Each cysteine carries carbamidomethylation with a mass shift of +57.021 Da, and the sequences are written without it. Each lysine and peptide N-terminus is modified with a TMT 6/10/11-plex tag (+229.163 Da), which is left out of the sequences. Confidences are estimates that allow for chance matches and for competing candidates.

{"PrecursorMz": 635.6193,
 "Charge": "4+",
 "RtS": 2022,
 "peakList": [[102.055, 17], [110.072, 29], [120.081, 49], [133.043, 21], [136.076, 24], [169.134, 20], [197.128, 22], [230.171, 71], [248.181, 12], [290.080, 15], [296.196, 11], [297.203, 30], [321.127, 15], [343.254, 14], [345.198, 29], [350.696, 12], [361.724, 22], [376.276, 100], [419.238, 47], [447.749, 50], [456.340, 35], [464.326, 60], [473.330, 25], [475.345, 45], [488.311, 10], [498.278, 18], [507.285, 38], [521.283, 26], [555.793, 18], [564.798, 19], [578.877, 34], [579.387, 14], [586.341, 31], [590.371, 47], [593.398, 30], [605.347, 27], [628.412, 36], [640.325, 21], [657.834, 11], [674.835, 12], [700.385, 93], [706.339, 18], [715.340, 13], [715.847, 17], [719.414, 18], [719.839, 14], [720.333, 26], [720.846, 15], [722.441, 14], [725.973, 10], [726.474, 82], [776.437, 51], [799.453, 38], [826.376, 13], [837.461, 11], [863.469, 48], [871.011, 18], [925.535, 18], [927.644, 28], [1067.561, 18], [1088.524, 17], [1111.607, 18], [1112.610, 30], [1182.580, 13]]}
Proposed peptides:
#1 ELNNVCEPVVTQPKPK | confident
Modified residues: only the fixed ones | Chemical formula: C104[13C]12H194N25[15N]3O32S | Calculated mass: 2538.4448 Da | Precursor error: +1.3 ppm | Matched intensity: 38% | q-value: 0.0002 | Protein's organism: Rattus norvegicus | Precursor neutral mass: 2538.448 Da | Residues the ladder does not order: E1-N3, C6-E7, P8-V9, T11-Q12, P13-K14
Fragment assignments:
  102.055 immonium E
  133.043 immonium C(cam)
  230.171 intact tag
  296.196 int. PVV
  376.276 y1
  464.326 y4++
  473.330 y2
  578.877 y6++
  586.341 b3
  628.412 y7++
  700.385 b4
  726.474 y9++
  799.453 b5
  871.011 y11++
  927.644 y4
  1088.524 b7

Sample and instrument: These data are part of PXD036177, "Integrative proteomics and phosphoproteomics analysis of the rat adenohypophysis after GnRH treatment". Taxon: Rattus norvegicus. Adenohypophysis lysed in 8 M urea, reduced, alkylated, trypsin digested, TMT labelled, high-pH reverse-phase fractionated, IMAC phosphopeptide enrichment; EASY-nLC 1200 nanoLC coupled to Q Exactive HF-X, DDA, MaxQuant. Recorded for this sample: material: adenohypophysis; multiplexed conditions: negative control and GnRH (gonadorelin) treated. Proteolytic enzyme: trypsin. Fragmentation was carried out by HCD.